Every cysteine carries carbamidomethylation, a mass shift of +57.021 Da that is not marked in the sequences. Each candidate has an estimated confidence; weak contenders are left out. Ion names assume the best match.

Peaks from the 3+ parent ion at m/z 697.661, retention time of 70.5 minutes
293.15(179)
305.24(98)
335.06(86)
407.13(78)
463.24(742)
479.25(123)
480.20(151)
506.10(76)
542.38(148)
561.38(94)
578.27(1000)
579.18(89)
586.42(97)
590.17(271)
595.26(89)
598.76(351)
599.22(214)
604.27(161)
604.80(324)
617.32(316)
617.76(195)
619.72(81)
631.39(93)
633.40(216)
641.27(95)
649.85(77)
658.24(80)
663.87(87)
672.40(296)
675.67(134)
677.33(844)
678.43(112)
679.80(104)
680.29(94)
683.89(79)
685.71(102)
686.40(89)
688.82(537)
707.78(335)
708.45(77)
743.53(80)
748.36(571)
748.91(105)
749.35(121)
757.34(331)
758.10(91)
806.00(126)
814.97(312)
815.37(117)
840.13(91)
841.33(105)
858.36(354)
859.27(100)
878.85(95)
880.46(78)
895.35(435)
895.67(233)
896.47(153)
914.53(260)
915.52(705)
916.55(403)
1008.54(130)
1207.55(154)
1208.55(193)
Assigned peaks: {"y2 +CR": 335.06, "y4 +GA": 463.24, "y5 +D": 578.27, "y6 +V": 677.33, "y7 +A": 748.36, "y8 +F": 895.35, "y9 +L": 1008.54, "y11^2 +PQ": 617.32, "b7": 858.36, "b9^2 +PQ": 542.38, "b10^2 +L": 598.76, "b11^2 +F": 672.40, "b12^2 +A": 707.78, "b13^2 +V": 757.34, "b14^2 +D": 814.97, "b16^2 +GA": 878.85, "b14-H2O^2": 806.00, "y5 isotope": 579.18, "y6 isotope": 678.43, "b7 isotope": 859.27}
Peptide matches: {"QVKDEEEPQLFAVDGACR": 0.90}
Monoisotopic mass: 2089.9739 Da; Bond coverage: 8 of 17; Protein: Rieske domain-containing protein (AB1Y20_017551, A0AB34JMI4); Residues: 114-131; Species: Prymnesium parvum; Stretches of unproven order: Q1-E7, P8-Q9, G15-A16, C17-R18

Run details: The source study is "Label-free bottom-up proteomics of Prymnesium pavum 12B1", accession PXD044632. The analysed material came from Prymnesium parvum. Digestion enzyme: trypsin. Fragment spectra were generated by CID and measured on Orbitrap Fusion. Expect fragment mass errors of up to 0.5 m/z.